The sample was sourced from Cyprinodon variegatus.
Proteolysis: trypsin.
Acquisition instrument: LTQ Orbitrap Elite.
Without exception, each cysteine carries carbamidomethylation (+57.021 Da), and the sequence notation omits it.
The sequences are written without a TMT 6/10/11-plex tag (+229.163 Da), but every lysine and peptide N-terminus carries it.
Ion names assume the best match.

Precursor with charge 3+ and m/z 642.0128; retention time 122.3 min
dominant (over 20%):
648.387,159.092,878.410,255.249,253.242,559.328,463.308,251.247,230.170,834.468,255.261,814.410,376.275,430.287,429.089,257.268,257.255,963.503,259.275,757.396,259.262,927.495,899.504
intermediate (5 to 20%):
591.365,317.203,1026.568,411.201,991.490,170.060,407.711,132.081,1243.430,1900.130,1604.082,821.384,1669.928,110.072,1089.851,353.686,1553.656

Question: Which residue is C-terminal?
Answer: Lysine, K.

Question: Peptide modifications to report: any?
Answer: Yes, the peptide carries oxidation on M4.

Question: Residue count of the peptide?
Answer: The peptide is 13 residues long.

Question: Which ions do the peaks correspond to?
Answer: 376.275 (y1) | 463.308 (y2) | 591.365 (y3) | 648.387 (y4) | 834.468 (y5) | 317.203 (b1) | 430.287 (b2) | 559.328 (b3) | 821.384 (b5) | 878.410 (b6) | 991.490 (b7) | 757.396 (b5-CH4SO) | 814.410 (b6-CH4SO) | 927.495 (b7-CH4SO) | 1026.568 (b8-CH4SO) | 963.503 (a7) | 159.092 (Imm-W) | 230.170 (intact tag)

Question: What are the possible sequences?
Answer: SIEM[Oxidation]DGLVWGQSK (firm)

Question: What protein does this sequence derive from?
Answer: Elongation factor 1-beta (A0A3Q2EGB0), residues 240 to 252.

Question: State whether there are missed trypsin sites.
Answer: No.

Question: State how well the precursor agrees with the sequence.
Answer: The theoretical m/z is 642.0132, which gives an error of -0.6 ppm.